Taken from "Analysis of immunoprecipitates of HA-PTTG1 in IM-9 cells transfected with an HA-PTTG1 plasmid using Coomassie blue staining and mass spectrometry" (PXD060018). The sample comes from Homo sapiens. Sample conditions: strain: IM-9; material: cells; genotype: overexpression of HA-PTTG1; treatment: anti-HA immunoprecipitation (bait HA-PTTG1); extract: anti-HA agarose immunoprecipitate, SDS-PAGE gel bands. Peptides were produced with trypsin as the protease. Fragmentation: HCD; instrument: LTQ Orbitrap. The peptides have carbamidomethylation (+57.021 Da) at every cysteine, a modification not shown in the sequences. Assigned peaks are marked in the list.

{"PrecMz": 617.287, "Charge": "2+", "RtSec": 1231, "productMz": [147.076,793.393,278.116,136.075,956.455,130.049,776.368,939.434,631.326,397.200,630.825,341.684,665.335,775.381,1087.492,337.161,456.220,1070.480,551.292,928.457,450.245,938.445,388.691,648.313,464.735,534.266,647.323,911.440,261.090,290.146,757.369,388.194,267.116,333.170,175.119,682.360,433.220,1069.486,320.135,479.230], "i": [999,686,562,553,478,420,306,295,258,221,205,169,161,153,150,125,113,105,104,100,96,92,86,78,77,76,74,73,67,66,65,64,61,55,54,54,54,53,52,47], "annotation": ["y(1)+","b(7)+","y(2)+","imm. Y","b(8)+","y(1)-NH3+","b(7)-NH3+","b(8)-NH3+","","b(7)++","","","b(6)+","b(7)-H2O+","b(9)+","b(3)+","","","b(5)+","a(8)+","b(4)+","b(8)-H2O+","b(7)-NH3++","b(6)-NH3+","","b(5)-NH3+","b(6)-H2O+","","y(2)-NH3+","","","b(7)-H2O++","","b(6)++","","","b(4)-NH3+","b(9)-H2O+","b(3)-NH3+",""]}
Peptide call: QAHLTNQYMQ - 99%
Calculated mass: 1232.5608 Da
Measured neutral mass: 1232.559 Da
Specificity: one end was not made by the enzyme
Residues the ladder does not order: Q1-H3